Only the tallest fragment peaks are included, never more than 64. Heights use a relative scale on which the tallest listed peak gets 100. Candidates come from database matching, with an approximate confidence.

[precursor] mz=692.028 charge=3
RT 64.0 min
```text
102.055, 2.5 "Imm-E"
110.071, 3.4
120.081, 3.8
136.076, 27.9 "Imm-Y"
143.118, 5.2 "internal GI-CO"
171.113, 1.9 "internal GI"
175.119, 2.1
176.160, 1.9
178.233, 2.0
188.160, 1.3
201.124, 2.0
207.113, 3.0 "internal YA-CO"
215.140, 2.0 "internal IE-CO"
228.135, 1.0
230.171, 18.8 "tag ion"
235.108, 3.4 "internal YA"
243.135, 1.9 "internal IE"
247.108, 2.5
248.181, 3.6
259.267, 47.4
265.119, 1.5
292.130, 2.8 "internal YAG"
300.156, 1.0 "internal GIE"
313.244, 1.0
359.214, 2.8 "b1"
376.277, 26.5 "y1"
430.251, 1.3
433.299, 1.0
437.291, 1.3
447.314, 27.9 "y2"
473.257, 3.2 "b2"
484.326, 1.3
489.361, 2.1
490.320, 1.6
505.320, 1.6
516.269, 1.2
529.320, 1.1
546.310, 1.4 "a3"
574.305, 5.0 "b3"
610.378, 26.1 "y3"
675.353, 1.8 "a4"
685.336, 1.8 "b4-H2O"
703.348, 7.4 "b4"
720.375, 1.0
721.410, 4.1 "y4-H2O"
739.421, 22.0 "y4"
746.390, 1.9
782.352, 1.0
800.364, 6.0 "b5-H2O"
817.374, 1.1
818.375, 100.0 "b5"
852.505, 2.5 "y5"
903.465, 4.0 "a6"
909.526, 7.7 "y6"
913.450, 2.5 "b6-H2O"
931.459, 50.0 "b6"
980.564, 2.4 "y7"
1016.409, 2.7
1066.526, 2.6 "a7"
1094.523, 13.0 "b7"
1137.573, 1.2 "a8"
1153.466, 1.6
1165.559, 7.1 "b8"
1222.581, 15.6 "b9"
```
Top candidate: [TMT6plex]-ENTEDIYAGIEYAK[TMT6plex]
Conf.: almost certain, 99%
Formula: C87[13C]8H146N18[15N]2O31 | Monoisotopic mass: 2073.0672 Da | Protein: Isocitrate dehydrogenase [NADP] (icd, P39126) | Order taken from the database: none

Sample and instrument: Material from Bacillus subtilis PY79 was analysed. Conditions of this sample: strain: PY79; material: mature spores; extract: high pH reversed-phase peptide fraction; fraction: 1. The sample was digested using trypsin. The instrument used was Orbitrap Fusion.